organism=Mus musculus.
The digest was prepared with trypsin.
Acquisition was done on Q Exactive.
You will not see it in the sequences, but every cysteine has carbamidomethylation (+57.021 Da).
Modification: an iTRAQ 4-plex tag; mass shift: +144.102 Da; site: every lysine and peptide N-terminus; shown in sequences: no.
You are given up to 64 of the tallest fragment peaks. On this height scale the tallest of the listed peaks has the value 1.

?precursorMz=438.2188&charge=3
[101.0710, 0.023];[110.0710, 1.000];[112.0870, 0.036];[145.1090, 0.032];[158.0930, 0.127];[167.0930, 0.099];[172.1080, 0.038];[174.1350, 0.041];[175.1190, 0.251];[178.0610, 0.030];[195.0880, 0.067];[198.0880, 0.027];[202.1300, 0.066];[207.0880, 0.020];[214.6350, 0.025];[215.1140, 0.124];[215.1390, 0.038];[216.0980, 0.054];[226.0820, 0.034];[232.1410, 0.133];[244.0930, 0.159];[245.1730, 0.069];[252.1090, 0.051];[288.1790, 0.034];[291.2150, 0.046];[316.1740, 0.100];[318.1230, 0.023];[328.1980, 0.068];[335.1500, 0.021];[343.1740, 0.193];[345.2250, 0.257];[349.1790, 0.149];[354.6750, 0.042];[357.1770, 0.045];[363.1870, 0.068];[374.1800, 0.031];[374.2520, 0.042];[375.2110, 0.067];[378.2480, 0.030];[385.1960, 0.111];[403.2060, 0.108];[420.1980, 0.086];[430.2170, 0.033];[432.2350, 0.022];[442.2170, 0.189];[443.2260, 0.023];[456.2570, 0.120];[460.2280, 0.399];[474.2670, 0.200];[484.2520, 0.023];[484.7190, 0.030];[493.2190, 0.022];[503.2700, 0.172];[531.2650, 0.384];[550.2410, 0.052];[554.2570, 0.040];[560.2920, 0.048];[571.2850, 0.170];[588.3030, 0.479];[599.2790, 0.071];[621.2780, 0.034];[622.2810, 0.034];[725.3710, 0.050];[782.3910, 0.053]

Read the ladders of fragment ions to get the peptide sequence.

The 3+ precursor at m/z 438.2188 corresponds to a neutral mass of 1311.635 Da.

y series, reading in from the C-terminus, initial value water plus a proton (19.018):
y1 175.1190: +156.1012 = R
y2 232.1410: +57.0220 = G
y3 345.2250: +113.0840 = L/I
y4 474.2670: +129.0420 = E
y6 725.3710: +251.1040 = a gap that may be H + N (this step gives no order)
y7 782.3910: +57.0200 = G
How far from the last y ion to MH+? 530.25 = an unread stretch

b series, N-terminal residue first, counted from a proton (1.007):
b1 202.1300: +201.1227 = G with the terminal +144.10
b2 316.1740: +114.0440 = N
b3 403.2060: +87.0320 = S
b4 460.2280: +57.0220 = G
b5 531.2650: +71.0370 = A

Partial sequence: GNSGAG[251.1040]ELGR. Read L as L or I.

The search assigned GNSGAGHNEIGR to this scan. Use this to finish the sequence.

HN weighs 251.102, for the gap of 251.1040.
The peptide's calculated mass is 1311.640 Da.

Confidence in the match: very strong, 99%
Annotated peaks: 110.0710 -> imm H, 112.0870 -> imm R-NH3, 145.1090 -> cleaved tag, 158.0930 -> y1-NH3, 167.0930 -> GH-CO internal, 174.1350 -> a1, 175.1190 -> y1, 195.0880 -> GH internal, 198.0880 -> SGA-H2O internal, 202.1300 -> b1, 215.1140 -> y2-NH3, 216.0980 -> SGA internal, 226.0820 -> NE-H2O internal, 232.1410 -> y2, 244.0930 -> NE internal, 252.1090 -> HN internal, 288.1790 -> a2, 316.1740 -> b2, 328.1980 -> y3-NH3, 345.2250 -> y3, 354.6750 -> y6-NH3++, 357.1770 -> NEI internal, 363.1870 -> y6++, 375.2110 -> a3, 385.1960 -> b3-H2O, 403.2060 -> b3, 420.1980 -> b8++, 432.2350 -> a4, 442.2170 -> b4-H2O, 456.2570 -> y4-H2O, 460.2280 -> b4, 474.2670 -> y4, 484.7190 -> b9++, 503.2700 -> a5, 531.2650 -> b5, 571.2850 -> y5-NH3, 725.3710 -> y6, 782.3910 -> y7